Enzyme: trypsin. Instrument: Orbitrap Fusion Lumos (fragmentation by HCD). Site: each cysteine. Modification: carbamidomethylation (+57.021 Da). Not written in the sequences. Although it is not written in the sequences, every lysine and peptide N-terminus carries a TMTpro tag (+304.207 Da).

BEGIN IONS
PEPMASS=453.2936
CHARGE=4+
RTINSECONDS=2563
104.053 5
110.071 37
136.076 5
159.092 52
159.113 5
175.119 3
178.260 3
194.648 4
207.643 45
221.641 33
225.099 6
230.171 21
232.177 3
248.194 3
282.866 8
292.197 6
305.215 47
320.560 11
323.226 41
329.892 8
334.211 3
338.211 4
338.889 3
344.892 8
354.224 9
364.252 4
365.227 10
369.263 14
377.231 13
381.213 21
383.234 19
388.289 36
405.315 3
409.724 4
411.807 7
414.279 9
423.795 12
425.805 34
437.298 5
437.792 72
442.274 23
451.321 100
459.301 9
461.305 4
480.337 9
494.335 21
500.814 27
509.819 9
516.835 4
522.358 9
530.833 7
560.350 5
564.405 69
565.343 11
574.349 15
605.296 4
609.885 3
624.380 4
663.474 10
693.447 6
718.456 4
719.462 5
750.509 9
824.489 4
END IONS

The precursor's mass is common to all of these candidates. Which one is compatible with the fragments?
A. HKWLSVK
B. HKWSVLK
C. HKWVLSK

Candidate B. The number of matched b and y ions is 8 for A, 12 for B and 8 for C.

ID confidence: 0.99
Annotation: 451.321 y(1), 564.405 y(2), 663.474 y(3), 750.509 y(4), 442.274 b(1), 221.641 b(1)++, 437.792 b(2)++, 292.197 b(2)+++, 530.833 b(3)++, 354.224 b(3)+++, 574.349 b(4)++, 383.234 b(4)+++, 565.343 b(4)-H2O++, 414.279 a(1), 110.071 immonium H, 159.092 immonium W, 305.215 tag ion